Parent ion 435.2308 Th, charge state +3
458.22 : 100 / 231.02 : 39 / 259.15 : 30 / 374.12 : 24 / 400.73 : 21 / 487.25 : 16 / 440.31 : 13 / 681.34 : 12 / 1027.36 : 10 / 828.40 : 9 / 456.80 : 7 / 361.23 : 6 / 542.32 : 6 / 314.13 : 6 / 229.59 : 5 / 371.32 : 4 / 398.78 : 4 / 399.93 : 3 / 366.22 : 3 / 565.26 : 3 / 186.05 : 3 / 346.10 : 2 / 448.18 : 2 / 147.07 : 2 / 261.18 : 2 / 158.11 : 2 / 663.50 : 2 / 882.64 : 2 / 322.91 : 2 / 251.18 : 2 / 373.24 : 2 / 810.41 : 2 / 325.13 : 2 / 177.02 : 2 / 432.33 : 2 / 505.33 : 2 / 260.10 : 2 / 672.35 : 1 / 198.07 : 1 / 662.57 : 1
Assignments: 147.07 -> y1 | 361.23 -> y3 | 458.22 -> y4 | 229.59 -> y4 2+ | 456.80 -> y8 2+ | 1027.36 -> y9 | 440.31 -> y4-H2O | 259.15 -> b2-H2O | 374.12 -> b3-H2O | 487.25 -> b4-H2O | 681.34 -> b6-H2O | 828.40 -> b7-H2O
Peptide: EFDIHGFPTLK
Confidence in the match: 99%
Mods: none; Elemental formula: C62H90N14O17; Calculated mass: 1302.6608 Da; Error: +7.5 ppm; Explained intensity: 65%; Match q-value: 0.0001; Precursor neutral mass: 1302.671 Da

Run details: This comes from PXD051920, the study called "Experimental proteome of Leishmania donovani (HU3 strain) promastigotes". Sample organism: Leishmania donovani. Sample conditions: strain: HU3; material: promastigote cells; time: mid-logarithmic growth phase; medium: RPMI with 10% fetal bovine serum and hemin. Protein cleavage by trypsin. Spectra from LTQ Orbitrap Velos. Fragment masses are of low resolution, good to about 0.5 m/z.